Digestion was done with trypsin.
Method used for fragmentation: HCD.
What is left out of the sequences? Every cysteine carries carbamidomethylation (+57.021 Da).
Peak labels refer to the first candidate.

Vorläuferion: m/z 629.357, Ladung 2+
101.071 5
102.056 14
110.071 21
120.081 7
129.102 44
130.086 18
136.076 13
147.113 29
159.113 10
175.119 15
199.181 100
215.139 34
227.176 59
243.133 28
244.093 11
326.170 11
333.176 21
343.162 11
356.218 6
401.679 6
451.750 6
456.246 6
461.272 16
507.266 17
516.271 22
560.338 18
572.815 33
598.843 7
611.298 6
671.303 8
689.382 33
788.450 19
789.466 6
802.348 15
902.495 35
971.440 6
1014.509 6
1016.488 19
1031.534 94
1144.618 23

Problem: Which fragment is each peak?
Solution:
y1: 147.113
y3: 333.176
y4: 461.272
y5: 560.338
y6: 689.382
y7: 788.450
y8: 902.495
y8++: 451.750
y9: 1031.534
y9++: 516.271
y10: 1144.618
y10++: 572.815
b2: 227.176
b3: 356.218
y1-H2O: 129.102
y1-NH3: 130.086
y9-NH3: 1014.509
y9-H2O++: 507.266
a2: 199.181
int LE-CO: 215.139
int LE: 243.133
int EN: 244.093
int ENV: 343.162
int LENV: 456.246
imm. E: 102.056

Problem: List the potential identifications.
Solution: ILENVEVKGEK (confident, 99%)

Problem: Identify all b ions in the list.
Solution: b2 and b3.

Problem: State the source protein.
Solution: Peptidyl-prolyl cis-trans isomerase D (PPID, Q08752), residues 161 to 171.

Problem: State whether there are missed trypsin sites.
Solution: 1 found, after K8.

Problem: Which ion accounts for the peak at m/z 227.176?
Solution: That peak, m/z 227.176, is b2: the first 2 residues (IL), charge 1+.